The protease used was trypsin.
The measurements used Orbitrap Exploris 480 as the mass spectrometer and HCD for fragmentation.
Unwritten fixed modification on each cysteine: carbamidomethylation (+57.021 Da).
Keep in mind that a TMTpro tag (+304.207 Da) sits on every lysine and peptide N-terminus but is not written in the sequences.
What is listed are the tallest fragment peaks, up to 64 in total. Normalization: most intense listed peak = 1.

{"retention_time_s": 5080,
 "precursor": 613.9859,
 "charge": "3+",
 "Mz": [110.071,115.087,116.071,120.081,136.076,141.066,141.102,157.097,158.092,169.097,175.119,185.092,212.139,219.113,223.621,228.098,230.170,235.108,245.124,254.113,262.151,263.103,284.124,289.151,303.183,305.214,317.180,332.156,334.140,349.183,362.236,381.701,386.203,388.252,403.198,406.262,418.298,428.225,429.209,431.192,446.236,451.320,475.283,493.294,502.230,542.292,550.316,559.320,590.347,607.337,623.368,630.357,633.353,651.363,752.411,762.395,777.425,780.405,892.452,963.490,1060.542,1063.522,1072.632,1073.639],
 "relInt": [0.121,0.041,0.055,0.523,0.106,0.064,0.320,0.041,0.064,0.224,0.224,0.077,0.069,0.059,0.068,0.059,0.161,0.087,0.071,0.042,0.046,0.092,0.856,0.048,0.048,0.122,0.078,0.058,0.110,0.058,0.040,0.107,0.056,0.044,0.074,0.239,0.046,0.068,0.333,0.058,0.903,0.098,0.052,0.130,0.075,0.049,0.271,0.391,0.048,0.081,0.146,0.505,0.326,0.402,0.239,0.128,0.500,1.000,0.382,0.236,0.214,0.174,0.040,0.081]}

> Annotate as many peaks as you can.
imm F: 120.081
int PA-CO: 141.102
int PS-CO: 157.097
y1-NH3: 158.092
int PA: 169.097
y1: 175.119
int PS: 185.092
int FA: 219.113
y4^2+: 223.621
int DF-CO: 235.108
y2-NH3: 245.124
y2: 262.151
int DF: 263.103
int PAD: 284.124
cleaved tag: 305.214
y3-NH3: 332.156
int ADF: 334.140
y3: 349.183
b1: 406.262
y4-H2O: 428.225
y4-NH3: 429.209
int PADF: 431.192
y4: 446.236
b2-H2O: 475.283
b2: 493.294
int PADFA: 502.230
y5-NH3: 542.292
b3: 550.316
y5: 559.320
a4: 623.368
y6: 630.357
b4-H2O: 633.353
b4: 651.363
a5: 752.411
b5-H2O: 762.395
y7: 777.425
b5: 780.405
y8: 892.452
y9: 963.490
y10: 1060.542
b8: 1063.522

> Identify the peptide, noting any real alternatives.
TSGTEPADFALPSSR
Confidence: high

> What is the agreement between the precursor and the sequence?
The computed m/z is 613.9851; the error is therefore +1.3 ppm.